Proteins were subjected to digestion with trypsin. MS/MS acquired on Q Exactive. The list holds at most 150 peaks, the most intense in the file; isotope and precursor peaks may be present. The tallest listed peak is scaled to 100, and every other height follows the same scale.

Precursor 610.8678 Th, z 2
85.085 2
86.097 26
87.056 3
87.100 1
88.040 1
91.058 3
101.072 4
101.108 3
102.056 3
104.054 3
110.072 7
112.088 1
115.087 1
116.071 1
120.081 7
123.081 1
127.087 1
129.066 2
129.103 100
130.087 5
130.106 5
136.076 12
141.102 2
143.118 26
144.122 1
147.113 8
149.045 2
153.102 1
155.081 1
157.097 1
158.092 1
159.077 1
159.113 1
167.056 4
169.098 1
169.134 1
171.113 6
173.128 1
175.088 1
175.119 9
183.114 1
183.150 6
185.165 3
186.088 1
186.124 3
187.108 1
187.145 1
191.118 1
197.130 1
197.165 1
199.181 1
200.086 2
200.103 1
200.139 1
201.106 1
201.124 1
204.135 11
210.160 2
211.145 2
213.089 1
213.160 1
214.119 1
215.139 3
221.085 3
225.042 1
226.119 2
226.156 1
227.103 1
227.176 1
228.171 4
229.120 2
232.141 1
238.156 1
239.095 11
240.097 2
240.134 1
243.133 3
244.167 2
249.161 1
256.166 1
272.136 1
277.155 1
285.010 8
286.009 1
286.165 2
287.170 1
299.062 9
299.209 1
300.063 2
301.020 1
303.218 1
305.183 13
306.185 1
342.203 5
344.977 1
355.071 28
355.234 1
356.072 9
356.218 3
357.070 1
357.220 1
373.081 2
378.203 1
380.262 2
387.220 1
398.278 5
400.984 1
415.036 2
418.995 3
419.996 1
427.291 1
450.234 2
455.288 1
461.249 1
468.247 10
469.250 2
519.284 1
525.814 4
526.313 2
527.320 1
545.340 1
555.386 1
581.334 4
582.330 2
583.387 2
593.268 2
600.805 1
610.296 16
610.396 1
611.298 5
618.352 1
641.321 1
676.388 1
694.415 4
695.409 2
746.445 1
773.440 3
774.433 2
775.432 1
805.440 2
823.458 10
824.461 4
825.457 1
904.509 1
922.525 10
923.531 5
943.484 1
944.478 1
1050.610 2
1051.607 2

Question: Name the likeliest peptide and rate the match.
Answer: AVKVELLYTGK
Conf.: 0.99
Lower-ranked matches: none

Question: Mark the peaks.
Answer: 86.097: imm L/I, 87.100: imm L/I iso1, 101.108: imm K, 102.056: imm E, 129.103: y1-H2O, 130.087: y1-NH3, 130.106: y1-H2O iso1, 136.076: imm Y, 143.118: a2, 144.122: a2 iso1, 147.113: y1, 153.102: b2-H2O, 171.113: b2, 186.124: y2-H2O, 187.108: y2-NH3, 204.135: y2, 287.170: y3-H2O, 299.209: b3, 305.183: y3, 306.185: y3 iso1, 342.203: internal VEL, 356.218: internal ELL, 357.220: internal ELL iso1, 378.203: internal LYT, 380.262: b4-H2O, 398.278: b4, 450.234: y4-H2O, 455.288: internal VELL, 468.247: y4, 469.250: y4 iso1, 519.284: internal ELLY, 525.814: y9^2, 526.313: y9^2 iso1, 581.334: y5, 694.415: y6, 805.440: y7-H2O, 823.458: y7, 824.461: y7 iso1, 825.457: y7 iso2, 904.509: y8-H2O, 922.525: y8, 923.531: y8 iso1

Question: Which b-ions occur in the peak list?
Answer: b2, b3 and b4.

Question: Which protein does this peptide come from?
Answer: PepSY domain-containing protein (NITMOv2_2572, A0A0K2GDF8), residues 53 to 63.

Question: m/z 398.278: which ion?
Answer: That peak, m/z 398.278, is b4: the first 4 residues (AVKV), charge 1+.

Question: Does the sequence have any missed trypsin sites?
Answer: Yes, 1: after K3.